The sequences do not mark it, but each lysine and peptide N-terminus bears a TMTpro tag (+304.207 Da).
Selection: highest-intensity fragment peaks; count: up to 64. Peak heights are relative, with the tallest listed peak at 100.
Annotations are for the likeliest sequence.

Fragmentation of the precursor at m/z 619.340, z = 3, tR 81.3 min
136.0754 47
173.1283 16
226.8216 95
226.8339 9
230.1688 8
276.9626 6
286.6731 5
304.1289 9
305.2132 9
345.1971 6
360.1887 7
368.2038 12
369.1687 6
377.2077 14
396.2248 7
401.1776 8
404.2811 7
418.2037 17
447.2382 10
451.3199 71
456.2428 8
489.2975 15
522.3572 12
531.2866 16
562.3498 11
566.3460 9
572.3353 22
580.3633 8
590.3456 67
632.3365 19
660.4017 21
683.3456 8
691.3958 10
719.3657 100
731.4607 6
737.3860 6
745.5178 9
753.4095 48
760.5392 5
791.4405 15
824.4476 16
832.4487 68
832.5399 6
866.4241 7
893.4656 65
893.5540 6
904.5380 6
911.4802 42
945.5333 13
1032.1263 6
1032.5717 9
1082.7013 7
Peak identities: 136.0754 imm Y; 305.2132 tag ion; 360.1887 y6(2+); 401.1776 y3-NH3; 418.2037 y3; 489.2975 b2; 531.2866 y4; 562.3498 a3; 572.3353 b3-H2O; 590.3456 b3; 632.3365 y5; 719.3657 y6; 753.4095 b4; 824.4476 b5; 832.4487 y7; 893.4656 b6-H2O; 911.4802 b6; 945.5333 y8; 1032.5717 y9
Best candidate: PSTYASIISTIQDR - near certain
Formula: C75[13C]7H135N19[15N]2O27 | Matched intensity: 58% | Observed mass: 1854.998 Da | Order not shown by the fragments: P1-S2, Q12-R14

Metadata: Enzymatic digestion was performed using trypsin. Measured on Orbitrap Fusion Lumos.